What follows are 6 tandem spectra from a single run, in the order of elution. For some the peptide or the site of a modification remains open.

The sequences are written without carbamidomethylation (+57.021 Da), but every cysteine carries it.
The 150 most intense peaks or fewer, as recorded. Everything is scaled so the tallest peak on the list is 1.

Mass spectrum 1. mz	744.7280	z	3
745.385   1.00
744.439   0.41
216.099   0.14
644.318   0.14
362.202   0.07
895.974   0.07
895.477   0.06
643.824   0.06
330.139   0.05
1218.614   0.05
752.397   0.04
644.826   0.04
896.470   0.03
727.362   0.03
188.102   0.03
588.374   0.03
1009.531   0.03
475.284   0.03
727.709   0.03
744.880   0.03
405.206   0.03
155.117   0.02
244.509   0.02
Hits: {"NTNITSVGVKGENCAVIISQK": "90%"}
Ions assigned: 216.099: b2, 362.202: y3, 895.974: y17++ 13C, 895.477: y17++, 330.139: b3, 1218.614: y11, 896.470: y17++ 13C2, 188.102: a2, 588.374: y5, 475.284: y4

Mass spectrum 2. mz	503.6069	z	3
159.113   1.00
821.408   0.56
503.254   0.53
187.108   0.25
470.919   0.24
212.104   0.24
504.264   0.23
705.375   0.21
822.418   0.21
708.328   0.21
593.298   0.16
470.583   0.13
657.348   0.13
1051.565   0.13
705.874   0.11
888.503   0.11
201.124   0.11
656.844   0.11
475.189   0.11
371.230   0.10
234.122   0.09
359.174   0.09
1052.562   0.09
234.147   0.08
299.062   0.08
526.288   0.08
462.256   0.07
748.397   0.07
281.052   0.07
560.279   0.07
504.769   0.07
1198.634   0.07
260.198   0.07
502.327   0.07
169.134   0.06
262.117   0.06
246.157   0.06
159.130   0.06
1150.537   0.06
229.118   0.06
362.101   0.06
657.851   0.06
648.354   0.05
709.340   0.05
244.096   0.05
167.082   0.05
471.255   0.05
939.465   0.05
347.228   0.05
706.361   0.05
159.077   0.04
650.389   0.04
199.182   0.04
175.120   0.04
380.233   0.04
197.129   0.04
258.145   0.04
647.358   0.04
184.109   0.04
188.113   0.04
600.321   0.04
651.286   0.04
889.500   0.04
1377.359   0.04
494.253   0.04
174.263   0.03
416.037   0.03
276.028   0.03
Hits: {"VPNFYEEKELIK": "99%"}
Ions assigned: 705.375: y11++, 470.583: y11+++, 657.348: y10++ 13C, 1051.565: y8, 705.874: y11++ 13C, 888.503: y7, 656.844: y10++, 371.230: y6-H2O++, 1052.562: y8 13C, 526.288: y8++, 1198.634: y9, 260.198: y2, 169.134: a2, 657.851: y10++ 13C2, 380.233: y6++, 197.129: b2, 889.500: y7 13C
Probably mixed in: SVLDMDISK [z=2] - 187.108: b2, 234.147: y2, 347.228: y3, 462.256: y4, 593.298: y5, 708.328: y6, 821.408: y7

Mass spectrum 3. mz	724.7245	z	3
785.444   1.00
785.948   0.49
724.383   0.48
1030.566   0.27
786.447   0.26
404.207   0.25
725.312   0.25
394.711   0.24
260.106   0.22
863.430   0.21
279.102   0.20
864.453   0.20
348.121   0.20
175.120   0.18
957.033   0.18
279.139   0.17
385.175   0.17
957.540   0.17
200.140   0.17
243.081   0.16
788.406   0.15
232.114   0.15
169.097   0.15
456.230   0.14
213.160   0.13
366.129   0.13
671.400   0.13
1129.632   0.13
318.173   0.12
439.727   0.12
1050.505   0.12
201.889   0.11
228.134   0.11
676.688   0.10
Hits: {"VCETIPMVLVGNKVDVKDR": "90%"}
Ions assigned: 785.444: y14++, 785.948: y14++ 13C, 1030.566: y9, 786.447: y14++ 13C2, 260.106: b2, 175.120: y1, 957.033: y17++, 957.540: y17++ 13C, 232.114: a2, 213.160: int. VL, 671.400: y12++, 1129.632: y10

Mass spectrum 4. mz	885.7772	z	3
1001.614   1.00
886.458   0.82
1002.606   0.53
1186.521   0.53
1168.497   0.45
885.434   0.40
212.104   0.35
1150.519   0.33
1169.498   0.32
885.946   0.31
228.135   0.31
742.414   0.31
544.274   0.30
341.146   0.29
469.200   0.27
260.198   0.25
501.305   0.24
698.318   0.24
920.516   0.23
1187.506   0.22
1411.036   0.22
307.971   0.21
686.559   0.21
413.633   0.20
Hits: {"INFHGEGEQSSPNEQPGDLVFIIK": "60%", "another sequence or form": "40%"}
Ions assigned: 1001.614: y9, 1186.521: b11, 1168.497: b11-H2O, 212.104: int. PN, 1169.498: b11-H2O 13C, 228.135: b2, 341.146: int. PNE, 260.198: y2, 501.305: y9++, 698.318: b6

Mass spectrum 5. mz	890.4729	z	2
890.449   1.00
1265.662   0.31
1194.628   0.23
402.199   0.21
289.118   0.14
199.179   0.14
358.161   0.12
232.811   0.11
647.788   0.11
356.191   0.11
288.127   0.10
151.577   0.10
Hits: {"SSNLIAGTELVQFCIK": "90%"}
Ions assigned: 1265.662: y11, 1194.628: y10, 402.199: b4, 289.118: b3

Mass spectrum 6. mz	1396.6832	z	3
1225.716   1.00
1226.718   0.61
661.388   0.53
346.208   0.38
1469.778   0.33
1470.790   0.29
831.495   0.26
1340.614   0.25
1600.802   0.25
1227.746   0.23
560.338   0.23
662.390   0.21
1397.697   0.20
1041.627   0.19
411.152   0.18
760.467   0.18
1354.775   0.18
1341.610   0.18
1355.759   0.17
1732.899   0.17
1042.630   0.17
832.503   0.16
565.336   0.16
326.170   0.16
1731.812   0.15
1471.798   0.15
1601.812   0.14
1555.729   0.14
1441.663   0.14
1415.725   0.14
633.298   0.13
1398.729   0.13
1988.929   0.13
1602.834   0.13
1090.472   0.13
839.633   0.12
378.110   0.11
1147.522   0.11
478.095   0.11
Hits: {"LTEADTLEDLKSVLEDTDYGTFMMDEPSPIAVTTIAQK": "90%"}
Ions assigned: 1225.716: y12, 1226.718: y12 13C, 661.388: y6, 346.208: y3, 1469.778: y14, 1470.790: y14 13C, 831.495: y8, 1600.802: y15, 560.338: y5, 662.390: y6 13C, 1041.627: y10, 760.467: y7, 1354.775: y13, 1042.630: y10 13C, 832.503: y8 13C, 565.336: int. PSPIAV, 326.170: b3-H2O, 1471.798: y14 13C2, 1601.812: y15 13C, 1415.725: b13, 1988.929: b18

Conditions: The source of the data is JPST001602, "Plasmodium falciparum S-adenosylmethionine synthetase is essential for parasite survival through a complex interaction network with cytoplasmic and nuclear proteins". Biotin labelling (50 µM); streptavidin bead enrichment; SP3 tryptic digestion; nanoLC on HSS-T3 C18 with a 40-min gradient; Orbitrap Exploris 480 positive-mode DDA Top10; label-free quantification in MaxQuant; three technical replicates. Recorded for this sample: organism: Plasmodium falciparum; strain: NF54; extract: streptavidin pull-down of biotinylated proteins; method: nanoLC-MS/MS Orbitrap Exploris 480 DDA positive mode. Protease used: trypsin. These are HCD spectra.